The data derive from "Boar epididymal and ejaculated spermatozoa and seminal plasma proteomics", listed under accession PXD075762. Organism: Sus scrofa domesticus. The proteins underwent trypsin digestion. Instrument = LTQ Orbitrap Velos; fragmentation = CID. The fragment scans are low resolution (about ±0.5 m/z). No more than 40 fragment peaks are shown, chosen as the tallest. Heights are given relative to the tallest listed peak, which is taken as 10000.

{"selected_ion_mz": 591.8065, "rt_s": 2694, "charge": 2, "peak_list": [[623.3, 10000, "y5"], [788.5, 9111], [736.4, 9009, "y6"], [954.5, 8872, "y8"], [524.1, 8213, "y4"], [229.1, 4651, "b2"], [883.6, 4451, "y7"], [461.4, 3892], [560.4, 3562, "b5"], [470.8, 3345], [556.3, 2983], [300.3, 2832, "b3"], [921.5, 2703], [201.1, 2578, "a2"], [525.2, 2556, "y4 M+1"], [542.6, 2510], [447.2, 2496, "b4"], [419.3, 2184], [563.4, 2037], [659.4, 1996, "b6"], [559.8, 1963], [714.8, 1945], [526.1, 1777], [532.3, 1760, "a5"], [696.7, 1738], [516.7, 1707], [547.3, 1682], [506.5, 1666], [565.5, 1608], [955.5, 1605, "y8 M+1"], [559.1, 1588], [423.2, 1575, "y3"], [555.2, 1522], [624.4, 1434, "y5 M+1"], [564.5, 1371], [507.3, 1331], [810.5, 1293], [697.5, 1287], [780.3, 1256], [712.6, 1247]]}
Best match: VEAFLVTM(ox)EK 99%
Elemental formula: C53H87N11O17S
Calculated monoisotopic mass: 1181.6002 Da
Error: -1.5 ppm
Taxon: Sus scrofa
Precursor neutral mass: 1181.598 Da